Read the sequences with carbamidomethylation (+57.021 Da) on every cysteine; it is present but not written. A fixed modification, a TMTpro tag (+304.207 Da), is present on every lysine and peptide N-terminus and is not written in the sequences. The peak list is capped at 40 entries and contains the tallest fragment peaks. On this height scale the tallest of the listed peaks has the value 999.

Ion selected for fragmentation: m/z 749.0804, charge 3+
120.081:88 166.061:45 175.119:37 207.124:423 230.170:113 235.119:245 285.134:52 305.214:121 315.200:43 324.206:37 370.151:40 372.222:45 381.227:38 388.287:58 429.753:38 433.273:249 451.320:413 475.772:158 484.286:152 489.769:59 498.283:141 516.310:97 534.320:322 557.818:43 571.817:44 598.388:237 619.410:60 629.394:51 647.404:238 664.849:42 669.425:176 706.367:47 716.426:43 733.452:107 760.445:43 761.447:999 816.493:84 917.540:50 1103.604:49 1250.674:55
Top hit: QTLNPHFGETFAFK
Assignment confidence: 99%
Modified residues: only the fixed ones | Monoisotopic mass: 2244.2188 Da | Mass error: +0.2 ppm | Cleavages seen: 11 of 13 | From protein: Synaptotagmin-5 (Syt5, P47861) | Position in protein: 167-180 | Order not shown by the fragments: P5-H6, G8-E9
Peak labels:
| m/z | ion |
|---|---|
| 120.081 | Imm-F |
| 207.124 | internal PH-CO |
| 235.119 | internal PH |
| 285.134 | internal HF |
| 305.214 | tag ion |
| 433.273 | b1 |
| 451.320 | y1 |
| 489.769 | b6-NH3²⁺ |
| 498.283 | b6²⁺ |
| 516.310 | b2-H2O |
| 534.320 | b2 |
| 571.817 | b7²⁺ |
| 598.388 | y2 |
| 619.410 | a3 |
| 629.394 | b3-H2O |
| 647.404 | b3 |
| 664.849 | b9²⁺ |
| 669.425 | y3 |
| 706.367 | b10-H2O²⁺ |
| 733.452 | a4 |
| 761.447 | b4 |
| 816.493 | y4 |
| 917.540 | y5 |
| 1103.604 | y7 |
| 1250.674 | y8 |

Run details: Sample organism: Rattus norvegicus. The proteins were cleaved with trypsin. Fragmentation was carried out by HCD, with Orbitrap Fusion as the instrument.